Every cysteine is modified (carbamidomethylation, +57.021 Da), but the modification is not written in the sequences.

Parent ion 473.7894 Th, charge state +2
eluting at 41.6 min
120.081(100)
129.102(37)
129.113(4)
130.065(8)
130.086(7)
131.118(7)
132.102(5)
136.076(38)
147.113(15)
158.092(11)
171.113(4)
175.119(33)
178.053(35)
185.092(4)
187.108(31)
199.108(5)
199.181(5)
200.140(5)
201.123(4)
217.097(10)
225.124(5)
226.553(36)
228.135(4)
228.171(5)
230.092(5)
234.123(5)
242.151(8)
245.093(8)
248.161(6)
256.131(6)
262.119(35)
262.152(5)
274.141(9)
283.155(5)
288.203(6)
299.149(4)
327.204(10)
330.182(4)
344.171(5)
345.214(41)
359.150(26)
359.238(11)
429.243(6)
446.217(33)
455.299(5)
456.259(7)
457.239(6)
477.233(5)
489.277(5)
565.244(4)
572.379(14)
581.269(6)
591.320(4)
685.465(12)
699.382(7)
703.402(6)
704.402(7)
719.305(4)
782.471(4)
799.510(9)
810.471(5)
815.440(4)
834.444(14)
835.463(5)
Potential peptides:
- FNIVKPTK, almost certain
Calculated mass: 945.5648 Da; Precursor error: -0.5 ppm; Explained intensity: 39%; Bonds covered: 6 of 7; Measured neutral mass: 945.564 Da; Peptide ends: one end was not made by the enzyme; Order taken from the database: V4-K5
Ion assignments: 120.081 = imm. F | 129.102 = y1-H2O | 130.086 = y1-NH3 | 147.113 = y1 | 234.123 = a2 | 245.093 = b2-NH3 | 248.161 = y2 | 262.119 = b2 | 327.204 = y3-H2O | 345.214 = y3 | 455.299 = y4-H2O | 456.259 = b4-H2O | 572.379 = y5 | 685.465 = y6 | 799.510 = y7

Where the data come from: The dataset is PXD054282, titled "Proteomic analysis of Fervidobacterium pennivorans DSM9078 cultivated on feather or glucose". Sample organism: Fervidobacterium pennivorans DSM 9078. Recorded for this sample: strain: DSM 9078; genome: CP003260. Peptides were produced with trypsin as the protease. The measurements were made on Orbitrap Exploris 480.